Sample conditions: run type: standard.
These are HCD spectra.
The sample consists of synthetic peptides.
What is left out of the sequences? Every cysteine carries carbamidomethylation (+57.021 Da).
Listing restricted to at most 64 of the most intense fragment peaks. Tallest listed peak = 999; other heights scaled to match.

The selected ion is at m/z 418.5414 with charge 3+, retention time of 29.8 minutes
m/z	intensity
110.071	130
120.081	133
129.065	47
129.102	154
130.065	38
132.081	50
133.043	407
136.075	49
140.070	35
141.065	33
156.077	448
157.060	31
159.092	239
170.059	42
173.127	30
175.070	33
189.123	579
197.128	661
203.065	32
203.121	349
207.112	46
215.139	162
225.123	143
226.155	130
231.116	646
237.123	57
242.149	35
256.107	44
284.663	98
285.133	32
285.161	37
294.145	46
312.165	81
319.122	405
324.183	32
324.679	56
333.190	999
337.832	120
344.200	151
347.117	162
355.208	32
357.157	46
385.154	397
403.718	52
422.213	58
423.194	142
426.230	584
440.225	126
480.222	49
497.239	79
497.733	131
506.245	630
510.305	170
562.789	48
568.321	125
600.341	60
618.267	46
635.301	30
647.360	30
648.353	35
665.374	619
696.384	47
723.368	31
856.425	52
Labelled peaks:
156.077,y1
312.165,y3
440.225,y4
568.321,y5
284.663,y5^2+
665.374,y6
333.190,y6^2+
426.230,y7^2+
506.245,y8^2+
337.832,y8^3+
562.789,y9^2+
422.213,y4-H2O
423.194,y4-NH3
648.353,y6-NH3
324.679,y6-NH3^2+
497.733,y8-NH3^2+
225.123,b2-H2O
385.154,b3-H2O
215.139,a2
226.155,internal-PK
319.122,internal-CW-CO
347.117,internal-CW
510.305,internal-PKQGV
110.071,immonium H
133.043,immonium C(cam)
159.092,immonium W
Candidate peptides:
- ELCWPKQGVH [very strong, 99%]
Modified residues: only the fixed ones
Theoretical neutral mass: 1252.6023 Da
Precursor mass error: +0.1 ppm
Order not shown by the fragments: G8-V9